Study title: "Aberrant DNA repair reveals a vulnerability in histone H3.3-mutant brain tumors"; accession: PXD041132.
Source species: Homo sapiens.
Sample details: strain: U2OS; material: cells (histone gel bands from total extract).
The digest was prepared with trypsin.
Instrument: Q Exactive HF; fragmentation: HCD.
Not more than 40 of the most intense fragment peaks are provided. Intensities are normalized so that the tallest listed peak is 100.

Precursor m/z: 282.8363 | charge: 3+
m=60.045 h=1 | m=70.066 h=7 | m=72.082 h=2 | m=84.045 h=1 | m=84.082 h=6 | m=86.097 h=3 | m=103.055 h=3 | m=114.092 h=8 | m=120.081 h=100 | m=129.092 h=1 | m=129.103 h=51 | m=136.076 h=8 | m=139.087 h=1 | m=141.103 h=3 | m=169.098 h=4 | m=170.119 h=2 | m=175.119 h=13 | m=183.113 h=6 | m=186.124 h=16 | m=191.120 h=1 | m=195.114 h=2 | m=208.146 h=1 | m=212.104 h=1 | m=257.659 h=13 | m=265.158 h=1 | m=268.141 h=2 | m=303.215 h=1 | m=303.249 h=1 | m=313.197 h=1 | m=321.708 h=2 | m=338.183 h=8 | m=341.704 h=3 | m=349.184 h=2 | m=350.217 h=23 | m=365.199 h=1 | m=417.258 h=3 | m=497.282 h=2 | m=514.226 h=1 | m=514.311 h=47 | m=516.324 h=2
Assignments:
ion	m/z
y1+ +R	175.12
y2+ +K	303.22
y3+ +N	417.26
y4+ +P	514.31
y4++	257.66
y5++ +K	321.71
y6++ +G	350.22
y4-NH3+	497.28
y5-NH3++	313.20
y6-NH3++	341.70
int. GK	186.12
int. PN	212.10
imm P	70.07
imm K-NH3	84.08
imm F	120.08
ID: FGKPNKR
Confidence in the match: very strong, 99%
Calculated mass: 845.4872 Da
Error: -0.1 ppm
Measured neutral mass: 845.487 Da
Residues whose order the peaks leave open: none